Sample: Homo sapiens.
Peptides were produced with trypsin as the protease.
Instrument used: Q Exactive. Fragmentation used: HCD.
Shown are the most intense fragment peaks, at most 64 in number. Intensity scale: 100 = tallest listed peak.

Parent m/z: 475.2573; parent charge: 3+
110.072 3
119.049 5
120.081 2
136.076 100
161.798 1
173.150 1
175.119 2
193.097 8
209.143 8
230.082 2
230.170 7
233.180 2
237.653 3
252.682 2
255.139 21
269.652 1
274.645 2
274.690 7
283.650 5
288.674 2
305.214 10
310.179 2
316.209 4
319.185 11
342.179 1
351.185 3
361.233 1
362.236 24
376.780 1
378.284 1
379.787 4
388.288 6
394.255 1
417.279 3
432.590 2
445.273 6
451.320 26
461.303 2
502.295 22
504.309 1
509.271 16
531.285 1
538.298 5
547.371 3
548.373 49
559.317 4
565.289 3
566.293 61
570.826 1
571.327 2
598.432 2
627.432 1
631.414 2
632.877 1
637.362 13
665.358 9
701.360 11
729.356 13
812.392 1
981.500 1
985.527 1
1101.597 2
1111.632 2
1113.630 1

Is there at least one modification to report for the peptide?
Yes, it has a TMTpro tag on the N-terminus, oxidation on M2, oxidation on M5 and a TMTpro tag on K7.

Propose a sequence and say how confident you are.
(tmtpro)-GM(ox)GYM(ox)PK(tmtpro) 0.99

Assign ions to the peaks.
* 136.076 = imm(Y)
* 274.690 = y2++
* 305.214 = cleaved tag
* 362.236 = b1
* 445.273 = b2-CH4SO
* 451.320 = y1
* 502.295 = b3-CH4SO
* 509.271 = b2
* 538.298 = a3
* 548.373 = y2
* 566.293 = b3
* 631.414 = y3-CH4SO
* 665.358 = b4-CH4SO
* 701.360 = a4
* 729.356 = b4
* 812.392 = b5-CH4SO